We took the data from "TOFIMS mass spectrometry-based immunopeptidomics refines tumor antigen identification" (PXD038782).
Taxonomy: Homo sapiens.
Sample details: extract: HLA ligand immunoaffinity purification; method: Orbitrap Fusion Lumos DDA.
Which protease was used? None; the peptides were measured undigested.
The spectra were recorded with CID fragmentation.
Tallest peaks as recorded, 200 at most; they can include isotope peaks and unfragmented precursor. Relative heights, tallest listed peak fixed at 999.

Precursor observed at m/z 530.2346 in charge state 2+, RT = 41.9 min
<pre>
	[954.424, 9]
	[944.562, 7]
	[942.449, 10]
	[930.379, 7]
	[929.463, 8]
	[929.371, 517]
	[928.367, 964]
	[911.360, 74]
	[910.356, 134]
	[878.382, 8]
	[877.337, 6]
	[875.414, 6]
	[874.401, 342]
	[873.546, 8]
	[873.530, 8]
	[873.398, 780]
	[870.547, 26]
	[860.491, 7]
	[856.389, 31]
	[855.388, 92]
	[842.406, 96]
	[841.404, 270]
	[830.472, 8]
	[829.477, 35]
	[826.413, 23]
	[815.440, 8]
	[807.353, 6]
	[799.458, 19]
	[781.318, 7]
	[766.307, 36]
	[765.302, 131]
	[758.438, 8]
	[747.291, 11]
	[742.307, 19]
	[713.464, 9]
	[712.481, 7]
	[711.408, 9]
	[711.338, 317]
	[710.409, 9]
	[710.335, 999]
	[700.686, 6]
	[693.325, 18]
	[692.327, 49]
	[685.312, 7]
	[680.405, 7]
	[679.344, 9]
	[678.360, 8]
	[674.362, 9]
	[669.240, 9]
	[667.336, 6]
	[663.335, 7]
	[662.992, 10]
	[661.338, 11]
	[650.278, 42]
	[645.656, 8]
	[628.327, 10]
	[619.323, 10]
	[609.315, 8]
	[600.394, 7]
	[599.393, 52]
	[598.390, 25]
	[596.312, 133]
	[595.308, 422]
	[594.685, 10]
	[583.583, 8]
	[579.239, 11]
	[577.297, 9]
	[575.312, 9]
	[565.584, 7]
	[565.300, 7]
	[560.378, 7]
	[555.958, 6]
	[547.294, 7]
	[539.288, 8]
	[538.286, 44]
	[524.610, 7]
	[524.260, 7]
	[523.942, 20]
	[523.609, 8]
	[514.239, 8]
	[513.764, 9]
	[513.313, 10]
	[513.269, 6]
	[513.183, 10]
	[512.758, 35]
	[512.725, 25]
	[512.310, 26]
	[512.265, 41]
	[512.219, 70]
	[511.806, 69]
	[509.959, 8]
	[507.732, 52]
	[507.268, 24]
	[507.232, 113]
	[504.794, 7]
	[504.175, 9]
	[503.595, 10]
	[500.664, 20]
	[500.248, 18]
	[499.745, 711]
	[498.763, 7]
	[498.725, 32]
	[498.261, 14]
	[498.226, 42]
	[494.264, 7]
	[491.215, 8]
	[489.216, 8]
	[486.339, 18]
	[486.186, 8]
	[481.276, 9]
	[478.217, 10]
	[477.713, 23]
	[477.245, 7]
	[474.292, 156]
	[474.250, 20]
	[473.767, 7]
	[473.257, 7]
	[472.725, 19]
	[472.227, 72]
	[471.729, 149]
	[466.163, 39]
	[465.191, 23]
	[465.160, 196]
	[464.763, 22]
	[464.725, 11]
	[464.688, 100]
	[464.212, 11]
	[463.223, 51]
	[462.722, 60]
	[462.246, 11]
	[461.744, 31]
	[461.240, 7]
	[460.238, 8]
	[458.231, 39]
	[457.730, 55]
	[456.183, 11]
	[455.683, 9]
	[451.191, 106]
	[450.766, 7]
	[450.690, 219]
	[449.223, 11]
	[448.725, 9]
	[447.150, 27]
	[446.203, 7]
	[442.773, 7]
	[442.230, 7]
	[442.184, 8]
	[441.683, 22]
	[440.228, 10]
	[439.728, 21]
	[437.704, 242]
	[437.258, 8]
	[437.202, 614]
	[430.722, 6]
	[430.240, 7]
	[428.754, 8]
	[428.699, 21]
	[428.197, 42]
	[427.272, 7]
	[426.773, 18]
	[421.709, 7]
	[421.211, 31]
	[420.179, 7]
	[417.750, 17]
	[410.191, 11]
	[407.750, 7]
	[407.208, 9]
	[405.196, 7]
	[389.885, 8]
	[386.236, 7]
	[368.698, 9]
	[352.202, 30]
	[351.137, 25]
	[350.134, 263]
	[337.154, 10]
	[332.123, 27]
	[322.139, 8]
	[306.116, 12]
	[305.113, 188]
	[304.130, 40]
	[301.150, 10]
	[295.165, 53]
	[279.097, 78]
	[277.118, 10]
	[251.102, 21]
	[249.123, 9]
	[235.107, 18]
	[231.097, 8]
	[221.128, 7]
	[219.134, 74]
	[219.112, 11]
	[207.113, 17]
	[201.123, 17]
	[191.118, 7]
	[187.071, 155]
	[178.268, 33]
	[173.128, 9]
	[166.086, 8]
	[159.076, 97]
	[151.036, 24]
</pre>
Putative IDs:
1) DAYDGKDYI, 99%
Error: -1.0 ppm
Matched intensity: 63%
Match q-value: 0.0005
Measured neutral mass: 1058.455 Da
Residues the ladder does not order: D1-A2
Labelled peaks: 159.076 is a2 | 187.071 is b2 | 207.113 is internal AY-CO | 235.107 is internal AY | 251.102 is internal YD-CO | 279.097 is internal YD | 295.165 is y2 | 301.150 is internal DGK | 322.139 is a3 | 332.123 is b3-H2O | 350.134 is b3 | 351.137 is b3 isotope | 410.191 is y3 | 428.197 is y7-H2O++ | 428.699 is y7-H2O++ isotope | 437.202 is y7++ | 437.704 is y7++ isotope | 447.150 is b4-H2O | 455.683 is b8-H2O++ | 456.183 is b8-H2O++ isotope | 464.212 is y8-NH3++ | 464.688 is b8++ | 465.160 is b4 | 466.163 is b4 isotope | 504.175 is b5-H2O | 538.286 is y4 | 539.288 is y4 isotope | 577.297 is y5-H2O | 595.308 is y5 | 596.312 is y5 isotope | 650.278 is b6 | 692.327 is y6-H2O | 693.325 is y6-H2O isotope | 710.335 is y6 | 711.338 is y6 isotope | 747.291 is b7-H2O | 765.302 is b7 | 766.307 is b7 isotope | 855.388 is y7-H2O | 856.389 is y7-H2O isotope | 873.398 is y7 | 874.401 is y7 isotope | 910.356 is b8-H2O | 911.360 is b8-H2O isotope | 928.367 is b8 | 929.371 is b8 isotope | 930.379 is b8 2nd isotope